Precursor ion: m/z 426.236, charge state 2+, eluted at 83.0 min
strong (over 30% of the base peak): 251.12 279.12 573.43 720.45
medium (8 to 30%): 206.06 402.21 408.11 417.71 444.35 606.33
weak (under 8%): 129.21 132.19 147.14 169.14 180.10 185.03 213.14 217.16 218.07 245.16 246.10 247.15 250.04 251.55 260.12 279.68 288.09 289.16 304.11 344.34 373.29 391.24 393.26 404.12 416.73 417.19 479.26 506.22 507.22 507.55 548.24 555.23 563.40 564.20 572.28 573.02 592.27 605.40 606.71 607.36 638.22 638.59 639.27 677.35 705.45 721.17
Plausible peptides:
- MFEALLK	99%
Modifications: none; Chemical formula: C40H66N8O10S; Observed mass: 850.457 Da
Ion assignments:
- 147.14: y1
- 251.12: a2
- 260.12: y2
- 279.12: b2
- 408.11: b3
- 444.35: y4
- 573.43: y5
- 592.27: b5
- 705.45: b6
- 720.45: y6

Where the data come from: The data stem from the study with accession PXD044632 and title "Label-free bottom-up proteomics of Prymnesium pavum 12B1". The analysed material came from Prymnesium parvum. Experimental condition: strain: 12B1; material: lyophilized cell pellet; extract: tryptic peptides (urea/SDS lysate). The sample was digested using trypsin. Instrument: Orbitrap Fusion (fragmentation by CID). MS2 resolution: low (0.5 m/z tolerance).